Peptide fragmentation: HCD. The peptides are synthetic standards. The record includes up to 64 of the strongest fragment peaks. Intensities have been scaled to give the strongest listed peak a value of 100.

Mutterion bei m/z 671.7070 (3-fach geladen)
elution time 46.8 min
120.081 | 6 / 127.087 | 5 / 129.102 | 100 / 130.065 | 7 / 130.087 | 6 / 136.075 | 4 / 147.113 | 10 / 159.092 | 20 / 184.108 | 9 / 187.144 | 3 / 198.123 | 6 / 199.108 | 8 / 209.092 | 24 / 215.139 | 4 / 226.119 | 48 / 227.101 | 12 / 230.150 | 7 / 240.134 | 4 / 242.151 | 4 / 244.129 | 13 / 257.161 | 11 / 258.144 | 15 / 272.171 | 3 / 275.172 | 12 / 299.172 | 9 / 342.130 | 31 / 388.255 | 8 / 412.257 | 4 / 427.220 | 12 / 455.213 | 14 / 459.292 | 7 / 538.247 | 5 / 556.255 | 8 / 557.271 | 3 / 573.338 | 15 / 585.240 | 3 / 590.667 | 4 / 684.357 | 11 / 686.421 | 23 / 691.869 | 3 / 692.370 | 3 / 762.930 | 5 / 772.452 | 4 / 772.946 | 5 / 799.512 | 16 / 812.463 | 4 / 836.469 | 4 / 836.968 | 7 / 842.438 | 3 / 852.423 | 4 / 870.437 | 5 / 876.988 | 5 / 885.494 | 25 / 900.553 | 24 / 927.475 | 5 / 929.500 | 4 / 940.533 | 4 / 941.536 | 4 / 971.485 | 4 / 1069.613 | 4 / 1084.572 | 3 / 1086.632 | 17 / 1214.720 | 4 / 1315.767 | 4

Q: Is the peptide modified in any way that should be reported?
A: No modifications to list.

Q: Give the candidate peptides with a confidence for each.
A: DKPEDITKWTILNALQK (99%)

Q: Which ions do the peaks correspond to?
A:
y1-H2O 129.102
y1-NH3 130.087
y1 147.113
immonium W 159.092
internal IT-CO 187.144
internal IT 215.139
b2-H2O 226.119
b2-NH3 227.101
y4^2+ 230.150
internal LQ 242.151
b2 244.129
y2-H2O 257.161
y2-NH3 258.144
y2 275.172
internal LNA 299.172
internal PED 342.130
y3 388.255
internal ILNA 412.257
internal PEDI 455.213
y4 459.292
y5 573.338
y15^3+ 590.667
internal PEDITK 684.357
y6 686.421
y13^2+ 772.452
y13^2+ iso1 772.946
y7 799.512
y14^2+ 836.968
y15-NH3^2+ 876.988
y15^2+ 885.494
y8 900.553
b8 927.475
y16-H2O^2+ 940.533
y9-NH3 1069.613
y9 1086.632
y10 1214.720
y11 1315.767